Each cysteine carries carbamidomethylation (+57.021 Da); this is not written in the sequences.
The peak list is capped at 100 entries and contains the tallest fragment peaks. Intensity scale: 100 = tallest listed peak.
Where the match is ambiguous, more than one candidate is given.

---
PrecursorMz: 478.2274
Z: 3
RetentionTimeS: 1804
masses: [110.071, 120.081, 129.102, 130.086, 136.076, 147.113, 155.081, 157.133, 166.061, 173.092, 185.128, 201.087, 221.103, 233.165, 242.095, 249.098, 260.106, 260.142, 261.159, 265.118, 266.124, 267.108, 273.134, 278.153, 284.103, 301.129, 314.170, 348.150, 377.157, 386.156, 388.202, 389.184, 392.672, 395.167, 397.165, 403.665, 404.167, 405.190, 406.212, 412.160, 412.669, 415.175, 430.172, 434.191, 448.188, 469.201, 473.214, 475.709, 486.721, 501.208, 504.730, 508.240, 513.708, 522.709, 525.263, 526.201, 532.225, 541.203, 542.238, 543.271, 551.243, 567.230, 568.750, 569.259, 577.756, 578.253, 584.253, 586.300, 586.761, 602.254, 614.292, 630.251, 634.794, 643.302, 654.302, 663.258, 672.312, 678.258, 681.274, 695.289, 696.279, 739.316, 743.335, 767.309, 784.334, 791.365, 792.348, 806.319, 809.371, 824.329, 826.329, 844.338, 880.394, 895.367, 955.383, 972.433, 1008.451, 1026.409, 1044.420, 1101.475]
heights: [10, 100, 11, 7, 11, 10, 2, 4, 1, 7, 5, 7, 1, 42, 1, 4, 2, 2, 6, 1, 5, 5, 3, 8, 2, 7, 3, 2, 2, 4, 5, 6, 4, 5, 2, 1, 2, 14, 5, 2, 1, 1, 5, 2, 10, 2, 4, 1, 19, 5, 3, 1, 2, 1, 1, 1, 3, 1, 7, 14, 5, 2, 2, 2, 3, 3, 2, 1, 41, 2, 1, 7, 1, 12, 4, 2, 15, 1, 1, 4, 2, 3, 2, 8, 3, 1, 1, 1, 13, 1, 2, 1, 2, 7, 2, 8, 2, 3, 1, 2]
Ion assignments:
110.071	immonium H
120.081	immonium F
129.102	y1-H2O
130.086	y1-NH3
136.076	immonium Y
147.113	y1
157.133	int. LA-CO
173.092	int. AE-CO
185.128	int. LA
201.087	int. AE
233.165	a2
249.098	int. HE-H2O
260.106	int. QM
260.142	y2-H2O
261.159	b2
266.124	int. HQ
267.108	int. HE
273.134	int. YH-CO
278.153	y2
301.129	int. YH
314.170	int. LAE
377.157	int. EHQ-H2O
386.156	int. HEH-H2O
388.202	y3-H2O
389.184	y3-NH3
395.167	int. EHQ
397.165	int. HQM
404.167	int. HEH
405.190	y6²⁺
406.212	y3
412.160	int. EYH-H2O
430.172	int. EYH
486.721	y7²⁺
501.208	int. AEYH
525.263	y4-H2O
532.225	int. HEHQ
542.238	y8-H2O²⁺
543.271	y4
551.243	y8²⁺
567.230	int. YHEH
569.259	b9-H2O²⁺
577.756	y9-H2O²⁺
578.253	y9-NH3²⁺
586.761	y9²⁺
634.794	y10-NH3²⁺
643.302	y10²⁺
654.302	y5-H2O
672.312	y5
791.365	y6-H2O
792.348	y6-NH3
809.371	y6
972.433	y7
1101.475	y8
First choice: FLAEYHEHQMK
ID confidence: 0.99
Alternative assignments: none in contention
Modifications: none
Chemical formula: C65H93N17O18S
Cleavages seen: 10 of 10
Source protein: Serine protease HTRA4 (HTRA4, P83105)
Protein positions: 361-371
Protein's organism: Homo sapiens
Observed mass: 1431.660 Da
Order not shown by the fragments: none

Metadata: The origin of the sample is Homo sapiens. Precursors were fragmented using HCD.